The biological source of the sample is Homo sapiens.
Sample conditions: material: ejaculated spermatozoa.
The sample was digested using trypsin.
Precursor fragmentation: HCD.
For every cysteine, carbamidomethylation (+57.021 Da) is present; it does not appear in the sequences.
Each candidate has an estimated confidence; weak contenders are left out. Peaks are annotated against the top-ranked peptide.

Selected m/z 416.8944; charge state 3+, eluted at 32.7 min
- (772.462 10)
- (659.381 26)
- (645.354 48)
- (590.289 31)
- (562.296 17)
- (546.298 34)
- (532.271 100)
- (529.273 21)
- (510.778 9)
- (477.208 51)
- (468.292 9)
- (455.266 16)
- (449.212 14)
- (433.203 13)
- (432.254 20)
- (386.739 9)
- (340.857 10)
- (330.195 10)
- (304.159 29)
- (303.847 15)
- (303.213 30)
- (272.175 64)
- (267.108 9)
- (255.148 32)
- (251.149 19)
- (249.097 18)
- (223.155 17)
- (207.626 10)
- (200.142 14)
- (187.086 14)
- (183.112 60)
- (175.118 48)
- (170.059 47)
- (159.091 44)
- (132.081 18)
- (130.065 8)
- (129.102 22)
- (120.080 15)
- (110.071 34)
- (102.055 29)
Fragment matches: 183.112 [a2] | 477.208 [b4] | 175.118 [y1] | 110.071 [imm. H] | 546.298 [y4] | 590.289 [b5] | 303.213 [y2] | 102.055 [imm. E] | 659.381 [y5] | 529.273 [y4-17] | 432.254 [y3] | 251.149 [internal HI] | 249.097 [internal EH-18] | 223.155 [internal HI-28] | 562.296 [a5] | 455.266 [y7^2] | 303.847 [y7^3] | 449.212 [a4] | 330.195 [y5^2] | 772.462 [y6] | 207.626 [y3-18^2] | 510.778 [y8-18^2] | 386.739 [y6^2] | 267.108 [internal EH]
Suggested sequence: (pyro)-QVEHILNEKR (99%)
Molecular formula: C54H89N17O17 | Theoretical neutral mass: 1247.6622 Da | Species: Homo sapiens | Neutral mass: 1247.661 Da | Stretches of unproven order: Q1-E3